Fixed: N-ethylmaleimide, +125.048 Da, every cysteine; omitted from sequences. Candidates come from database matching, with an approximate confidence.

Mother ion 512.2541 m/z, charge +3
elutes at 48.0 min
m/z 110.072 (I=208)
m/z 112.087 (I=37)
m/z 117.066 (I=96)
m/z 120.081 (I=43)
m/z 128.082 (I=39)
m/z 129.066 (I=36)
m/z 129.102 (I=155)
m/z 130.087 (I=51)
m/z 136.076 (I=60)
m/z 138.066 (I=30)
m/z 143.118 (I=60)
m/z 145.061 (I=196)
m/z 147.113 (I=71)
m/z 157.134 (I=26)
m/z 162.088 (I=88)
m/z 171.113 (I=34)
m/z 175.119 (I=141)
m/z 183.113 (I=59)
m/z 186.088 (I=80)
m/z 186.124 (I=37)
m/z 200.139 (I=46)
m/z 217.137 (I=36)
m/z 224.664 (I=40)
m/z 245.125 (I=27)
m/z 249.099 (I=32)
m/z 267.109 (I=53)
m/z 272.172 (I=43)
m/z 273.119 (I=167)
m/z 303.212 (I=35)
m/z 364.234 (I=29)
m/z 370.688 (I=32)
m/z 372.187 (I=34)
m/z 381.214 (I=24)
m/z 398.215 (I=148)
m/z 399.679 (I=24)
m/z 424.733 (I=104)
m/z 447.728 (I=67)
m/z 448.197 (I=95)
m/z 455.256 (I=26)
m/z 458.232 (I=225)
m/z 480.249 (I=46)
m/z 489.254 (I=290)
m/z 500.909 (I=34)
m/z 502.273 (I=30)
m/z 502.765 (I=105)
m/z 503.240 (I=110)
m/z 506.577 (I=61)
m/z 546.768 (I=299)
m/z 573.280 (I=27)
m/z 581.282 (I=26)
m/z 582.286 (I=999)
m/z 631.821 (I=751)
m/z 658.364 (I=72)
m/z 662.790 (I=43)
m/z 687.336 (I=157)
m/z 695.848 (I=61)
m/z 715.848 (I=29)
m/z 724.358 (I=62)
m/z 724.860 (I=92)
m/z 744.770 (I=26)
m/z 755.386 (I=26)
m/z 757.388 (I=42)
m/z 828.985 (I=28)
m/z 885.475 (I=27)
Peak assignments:
* 175.119 = y1+ +R
* 381.214 = y6++
* 424.733 = y7++ +S
* 489.254 = y8++ +E
* 546.768 = y9++ +D
* 582.286 = y10++ +A
* 631.821 = y11++ +V
* 695.848 = y12++ +Q
* 724.358 = y13++ +G
* 145.061 = b2+ +SG
* 273.119 = b3+ +Q
* 372.187 = b4+ +V
* 502.273 = y4-NH3+
* 480.249 = y8-H2O++
* 573.280 = y10-H2O++
* 687.336 = y12-NH3++
* 715.848 = y13-NH3++
* 117.066 = a2+
* 245.125 = a3+
* 506.577 = parent-NH3+++
* 143.118 = internal VA-CO
* 171.113 = internal VA
* 186.088 = internal GQ
* 112.087 = R-NH3 immonium
* 724.860 = y13++ isotope
Assignment: SGQVADESLESTRR
Probability correct: 99%
Mods: none
Formula: C60H103N21O26
Matched intensity: 62%
Bond coverage: 9 of 13
Source protein: Synaptosomal-associated protein (Snap24, Q9VH76)
Protein's organism: Drosophila melanogaster
Neutral mass: 1533.740 Da
Stretches of unproven order: L9-R13

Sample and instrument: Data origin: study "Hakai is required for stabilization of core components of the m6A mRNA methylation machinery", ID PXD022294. Origin (species): Drosophila melanogaster. Conditions of this sample: strain: S2R+; material: cells; genotype: control knockdown (lacZ dsRNA). Protein digestion was performed with trypsin. Spectra were acquired by HCD fragmentation; the instrument was Q Exactive Plus.